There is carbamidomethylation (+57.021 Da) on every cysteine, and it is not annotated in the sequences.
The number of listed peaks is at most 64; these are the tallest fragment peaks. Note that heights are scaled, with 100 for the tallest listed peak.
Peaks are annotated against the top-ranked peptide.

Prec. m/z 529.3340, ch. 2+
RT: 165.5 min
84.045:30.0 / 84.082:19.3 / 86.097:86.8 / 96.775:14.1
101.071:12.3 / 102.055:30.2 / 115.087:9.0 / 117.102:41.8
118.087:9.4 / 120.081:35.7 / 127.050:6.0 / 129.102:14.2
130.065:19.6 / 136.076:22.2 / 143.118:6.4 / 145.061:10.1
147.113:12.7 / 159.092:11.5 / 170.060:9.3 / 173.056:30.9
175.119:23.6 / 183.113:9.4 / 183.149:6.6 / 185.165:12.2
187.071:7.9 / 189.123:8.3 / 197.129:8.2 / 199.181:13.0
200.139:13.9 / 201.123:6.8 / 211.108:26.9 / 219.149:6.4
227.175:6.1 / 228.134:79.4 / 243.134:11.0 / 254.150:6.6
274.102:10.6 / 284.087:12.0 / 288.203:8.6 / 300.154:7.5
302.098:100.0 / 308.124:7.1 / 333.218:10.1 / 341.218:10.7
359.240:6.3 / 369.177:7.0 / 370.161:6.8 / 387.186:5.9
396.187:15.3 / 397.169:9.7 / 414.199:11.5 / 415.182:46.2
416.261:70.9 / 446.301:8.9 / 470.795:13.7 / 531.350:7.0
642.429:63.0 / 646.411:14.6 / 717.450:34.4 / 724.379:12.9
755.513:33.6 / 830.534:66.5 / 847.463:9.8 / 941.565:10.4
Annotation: {"147.113": "y1 +K", "446.301": "y4 +LSV", "646.411": "y6 +SL", "717.450": "y7 +A", "830.534": "y8 +L", "228.134": "b2 +VQ", "341.218": "b3 +L", "129.102": "y1-18", "941.565": "y9-17", "470.795": "y9-18(2+)", "211.108": "b2-17", "200.139": "a2", "84.045": "immonium Q-17", "84.082": "immonium K-17", "86.097": "immonium L/I", "101.071": "immonium Q"}
Match: VQLASLLSVK
Estimated confidence: 0.99
Monoisotopic mass: 1056.6543 Da
Precursor mass error: -0.8 ppm
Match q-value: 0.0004
Order taken from the database: V1-Q2, S5-L6, L7-V9
Probable co-eluting peptide: DGELILGALR/2 at m/z 528.81, with b2 173.056, y1 175.119, y2 288.203, b3 302.098, y3 359.240, b4 415.182, y4 416.261, y6 642.429, y7 755.513

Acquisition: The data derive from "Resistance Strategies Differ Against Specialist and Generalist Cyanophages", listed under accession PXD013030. Experimental condition: organism: Synechococcus; treatment: cyanophage infection. The protease used was trypsin. Instrument: Q Exactive (fragmentation by HCD).